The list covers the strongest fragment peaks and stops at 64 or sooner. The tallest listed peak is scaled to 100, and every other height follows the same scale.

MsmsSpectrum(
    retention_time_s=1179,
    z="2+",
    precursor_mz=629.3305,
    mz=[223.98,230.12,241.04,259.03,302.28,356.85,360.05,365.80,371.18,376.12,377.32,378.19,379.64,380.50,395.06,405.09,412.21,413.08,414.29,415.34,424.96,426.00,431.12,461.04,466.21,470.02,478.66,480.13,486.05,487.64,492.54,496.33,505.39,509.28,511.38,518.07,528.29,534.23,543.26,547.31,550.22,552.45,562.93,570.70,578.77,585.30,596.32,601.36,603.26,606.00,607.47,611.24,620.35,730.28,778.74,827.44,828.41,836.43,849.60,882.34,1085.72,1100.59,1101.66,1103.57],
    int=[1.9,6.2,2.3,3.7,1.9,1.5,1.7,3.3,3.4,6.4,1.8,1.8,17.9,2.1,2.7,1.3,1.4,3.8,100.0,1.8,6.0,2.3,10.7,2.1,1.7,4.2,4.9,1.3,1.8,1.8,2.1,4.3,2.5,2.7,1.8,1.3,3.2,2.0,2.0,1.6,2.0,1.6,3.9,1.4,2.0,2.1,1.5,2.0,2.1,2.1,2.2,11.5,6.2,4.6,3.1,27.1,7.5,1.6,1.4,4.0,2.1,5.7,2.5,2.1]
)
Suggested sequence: TAEEPPQEK[+229.1629] (confidence 99%)
Modified residues: a TMT 6/10/11-plex tag on K9
Molecular formula: C51[13C]4H89N12[15N]O20
Calculated monoisotopic mass: 1256.6451 Da
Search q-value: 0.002
Protein's organism: Homo sapiens
Peak annotations:
- 365.80: y4++
- 376.12: y1+
- 377.32: y1+ 13C
- 413.08: b4-H2O+
- 414.29: y5++
- 431.12: b4+
- 505.39: y2+
- 528.29: b5+
- 620.35: parent-H2O++
- 730.28: y4+
- 827.44: y5+
- 828.41: y5+ 13C
- 882.34: b8+
- 1085.72: y7+

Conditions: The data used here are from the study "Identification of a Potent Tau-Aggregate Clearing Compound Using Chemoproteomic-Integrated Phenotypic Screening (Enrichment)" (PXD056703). The sample was obtained from Homo sapiens. Sample conditions: strain: SH-SY5Y; material: cell lysate; extract: streptavidin enrichment of probe-labelled proteins. Enzyme: trypsin. The instrument in this experiment was Orbitrap Fusion Lumos; ions were fragmented by CID. Fragment m/z values are accurate only to about 0.5.